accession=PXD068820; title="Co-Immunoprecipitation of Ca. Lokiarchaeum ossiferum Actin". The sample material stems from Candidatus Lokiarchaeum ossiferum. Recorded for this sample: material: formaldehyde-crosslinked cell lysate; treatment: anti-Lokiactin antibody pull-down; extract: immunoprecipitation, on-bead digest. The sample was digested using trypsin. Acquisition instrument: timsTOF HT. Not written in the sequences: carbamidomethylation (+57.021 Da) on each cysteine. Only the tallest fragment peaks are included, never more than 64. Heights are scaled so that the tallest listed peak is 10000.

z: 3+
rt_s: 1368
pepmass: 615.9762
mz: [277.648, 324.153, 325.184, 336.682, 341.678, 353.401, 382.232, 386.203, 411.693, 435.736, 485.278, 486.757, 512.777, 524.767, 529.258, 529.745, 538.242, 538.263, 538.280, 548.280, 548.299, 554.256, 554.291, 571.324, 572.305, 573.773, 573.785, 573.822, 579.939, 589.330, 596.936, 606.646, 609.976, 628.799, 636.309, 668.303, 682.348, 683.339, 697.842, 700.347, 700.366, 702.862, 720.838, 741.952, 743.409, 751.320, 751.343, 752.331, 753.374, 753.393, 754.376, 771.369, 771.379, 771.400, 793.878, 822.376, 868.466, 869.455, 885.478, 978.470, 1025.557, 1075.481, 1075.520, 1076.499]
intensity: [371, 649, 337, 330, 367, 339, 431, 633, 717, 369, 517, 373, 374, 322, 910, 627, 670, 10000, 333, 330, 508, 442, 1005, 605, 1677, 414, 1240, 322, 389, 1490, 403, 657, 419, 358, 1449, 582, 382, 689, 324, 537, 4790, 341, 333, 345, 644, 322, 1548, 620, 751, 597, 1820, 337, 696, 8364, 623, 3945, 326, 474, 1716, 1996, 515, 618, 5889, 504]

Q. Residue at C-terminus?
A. Lysine, symbol K.

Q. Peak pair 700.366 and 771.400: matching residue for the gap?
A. A gap of 71.034 fits alanine (A), residue mass 71.037.

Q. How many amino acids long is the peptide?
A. It contains 16 residues.

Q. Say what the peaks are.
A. 538.263 -> y9++ | 771.400 -> b7+ | 1075.520 -> y9+ | 700.366 -> b6+ | 822.376 -> y7+ | 978.470 -> y8+ | 754.376 -> b7-NH3+ | 572.305 -> b5+ | 751.343 -> y6+ | 636.309 -> y5+ | 573.785 -> y10++ | 554.291 -> b5-H2O+ | 529.258 -> y9-H2O++ | 411.693 -> y7++ | 683.339 -> b6-NH3+ | 743.409 -> a7+ | 386.203 -> b7++ | 529.745 -> y9-NH3++ | 793.878 -> y14-H2O++ | 753.393 -> b7-H2O+ | 668.303 -> internal-PK[+27.9949]ADNN | 485.278 -> b4+ | 548.299 -> b10++ | 554.256 -> internal-PK[+27.9949]ADN | 609.976 -> parent-H2O+++ | 682.348 -> b6-H2O+ | 512.777 -> b9++ | 277.648 -> b5-H2O++ | 341.678 -> b6-H2O++ | 628.799 -> y11-H2O++ | 868.466 -> b8+

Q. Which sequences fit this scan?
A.
- KLNESQAPK[+27.9949]ADNNFNK - high, 90%

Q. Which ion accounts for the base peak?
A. m/z 538.263 is y9++: the last 9 residues (PKADNNFNK), charge 2+.

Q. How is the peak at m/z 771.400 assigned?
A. Identity of m/z 771.400: b7+ - the first 7 residues (KLNESQA), charge 1+.

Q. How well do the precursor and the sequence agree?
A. The calculated value is m/z 615.9745, and the resulting error is +2.7 ppm.

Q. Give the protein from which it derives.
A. Immunoglobulin G-binding protein A (spa, P38507, Staphylococcus aureus), residues 145 to 160.